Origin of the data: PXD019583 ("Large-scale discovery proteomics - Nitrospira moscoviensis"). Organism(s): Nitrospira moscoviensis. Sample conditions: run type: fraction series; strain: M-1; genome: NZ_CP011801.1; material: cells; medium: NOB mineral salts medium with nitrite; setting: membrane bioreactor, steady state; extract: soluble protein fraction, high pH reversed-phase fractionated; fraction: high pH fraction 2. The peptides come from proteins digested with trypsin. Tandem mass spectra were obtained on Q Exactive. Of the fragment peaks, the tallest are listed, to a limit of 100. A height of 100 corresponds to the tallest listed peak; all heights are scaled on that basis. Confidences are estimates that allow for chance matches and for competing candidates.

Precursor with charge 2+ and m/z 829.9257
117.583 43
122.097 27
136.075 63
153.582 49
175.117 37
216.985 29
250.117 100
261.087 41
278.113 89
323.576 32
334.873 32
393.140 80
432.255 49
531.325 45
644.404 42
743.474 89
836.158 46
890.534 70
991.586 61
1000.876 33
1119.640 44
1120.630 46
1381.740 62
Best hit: NYDFQTFVLVASVR [very strong]
Modifications: none
Monoisotopic mass: 1657.8464 Da
Intensity explained: 72%
Bonds covered: 10 of 13
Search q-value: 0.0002
Observed mass: 1657.837 Da
Residues whose order the peaks leave open: N1-Y2, A11-V13
Matched peaks: y(1) = 175.12; y(4) = 432.26; y(5) = 531.33; y(6) = 644.40; y(7) = 743.47; y(8) = 890.53; y(9) = 991.59; y(10) = 1119.64; y(12) = 1381.74; b(2) = 278.11; b(3) = 393.14; b(2)-NH3 = 261.09; a(2) = 250.12; imm(Y) = 136.08